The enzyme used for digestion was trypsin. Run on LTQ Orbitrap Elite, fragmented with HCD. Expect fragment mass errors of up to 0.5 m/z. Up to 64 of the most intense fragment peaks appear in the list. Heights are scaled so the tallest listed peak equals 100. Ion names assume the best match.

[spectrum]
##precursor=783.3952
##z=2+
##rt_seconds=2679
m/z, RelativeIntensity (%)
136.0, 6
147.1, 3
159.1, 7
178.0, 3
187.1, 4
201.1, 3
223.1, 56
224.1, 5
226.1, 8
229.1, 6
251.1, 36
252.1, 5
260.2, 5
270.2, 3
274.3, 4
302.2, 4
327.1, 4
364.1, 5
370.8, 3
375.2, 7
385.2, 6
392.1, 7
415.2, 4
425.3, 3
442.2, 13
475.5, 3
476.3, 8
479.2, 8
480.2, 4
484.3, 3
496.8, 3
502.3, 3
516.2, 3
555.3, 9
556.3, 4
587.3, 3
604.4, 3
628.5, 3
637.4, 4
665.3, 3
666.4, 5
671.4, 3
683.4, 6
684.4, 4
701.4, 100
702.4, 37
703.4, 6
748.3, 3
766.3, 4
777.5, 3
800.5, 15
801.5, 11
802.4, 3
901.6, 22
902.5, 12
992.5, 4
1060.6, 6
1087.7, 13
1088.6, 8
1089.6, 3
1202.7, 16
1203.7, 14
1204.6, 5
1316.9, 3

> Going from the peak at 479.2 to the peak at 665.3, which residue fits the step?
It works out to 186.1, which fits tryptophan (W) (residue mass 186.1).

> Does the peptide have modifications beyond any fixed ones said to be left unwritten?
No, nothing to report.

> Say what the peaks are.
y1	147.1
y2	260.2
y3	375.2
y4	476.3
y5	604.4
y6	701.4
y7	800.5
y8	901.6
y9	1087.7
y10	1202.7
b2	251.1
b3	364.1
b4	479.2
b5	665.3
b6	766.3
y5-NH3	587.3
y6-H2O	683.4
y8-H2O^2	442.2
a2	223.1
a5	637.4
imm. Y	136.0
imm. W	159.1
y6 M+1	702.4
y8 M+1	902.5
y9 M+1	1088.6
y10 M+1	1203.7

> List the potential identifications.
SYIDWTVPQTDLK (prob. 0.99)

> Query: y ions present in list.
y1, y2, y3, y4, y5, y6, y7, y8, y9 and y10.